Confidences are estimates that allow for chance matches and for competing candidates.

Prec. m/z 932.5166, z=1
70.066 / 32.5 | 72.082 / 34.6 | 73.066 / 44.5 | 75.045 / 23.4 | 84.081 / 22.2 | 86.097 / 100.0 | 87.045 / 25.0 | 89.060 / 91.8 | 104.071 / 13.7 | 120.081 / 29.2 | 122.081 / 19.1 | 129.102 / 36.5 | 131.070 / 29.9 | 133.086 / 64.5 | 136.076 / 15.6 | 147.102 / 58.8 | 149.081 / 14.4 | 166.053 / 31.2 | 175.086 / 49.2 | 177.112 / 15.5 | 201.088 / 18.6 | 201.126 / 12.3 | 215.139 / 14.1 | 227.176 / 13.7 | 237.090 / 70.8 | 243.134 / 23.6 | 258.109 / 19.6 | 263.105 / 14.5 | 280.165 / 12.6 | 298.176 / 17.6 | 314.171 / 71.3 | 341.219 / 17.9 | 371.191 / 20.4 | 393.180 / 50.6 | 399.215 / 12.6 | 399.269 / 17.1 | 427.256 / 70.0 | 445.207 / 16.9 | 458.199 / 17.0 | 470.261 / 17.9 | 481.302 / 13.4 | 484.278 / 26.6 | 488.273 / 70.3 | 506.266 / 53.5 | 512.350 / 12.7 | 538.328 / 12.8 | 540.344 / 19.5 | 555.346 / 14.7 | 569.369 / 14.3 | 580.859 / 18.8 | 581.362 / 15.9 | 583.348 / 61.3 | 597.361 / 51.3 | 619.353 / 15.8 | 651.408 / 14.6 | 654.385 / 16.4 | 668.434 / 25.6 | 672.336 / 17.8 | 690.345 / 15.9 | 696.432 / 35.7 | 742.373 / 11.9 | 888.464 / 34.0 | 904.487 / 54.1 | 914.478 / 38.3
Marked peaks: 166.053 -> y1 +M[Oxidation]; 237.090 -> y2 +A; 393.180 -> y4 +GV; 506.266 -> y5 +L; 619.353 -> y6 +L; 201.088 -> b2 +AE; 314.171 -> b3 +L; 427.256 -> b4 +L; 540.344 -> b5 +L; 597.361 -> b6 +G; 696.432 -> b7 +V; 569.369 -> a6; 668.434 -> a7; 341.219 -> LGVA internal; 72.082 -> immonium V; 86.097 -> immonium L/I
Proposed sequence: AELLLGVAM[Oxidation], 99%
Formula: C41H73N9O13S | Calculated mass: 931.5049 Da | Mass error: +4.8 ppm | Explained intensity: 35% | Bond coverage: 7 of 8 | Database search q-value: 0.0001 | Observed mass: 931.509 Da

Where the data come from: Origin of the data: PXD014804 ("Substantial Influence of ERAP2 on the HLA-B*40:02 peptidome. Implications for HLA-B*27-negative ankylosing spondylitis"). The analysed material came from Homo sapiens. Recorded for this sample: strain: HMy2.C1R transfected with HLA-B*40:02; material: B lymphoblastoid cells; extract: HLA class I-bound peptides (W6/32 immunoaffinity, acid elution). No protease digestion was performed before the peptides were measured. Instrument: Q Exactive, HCD.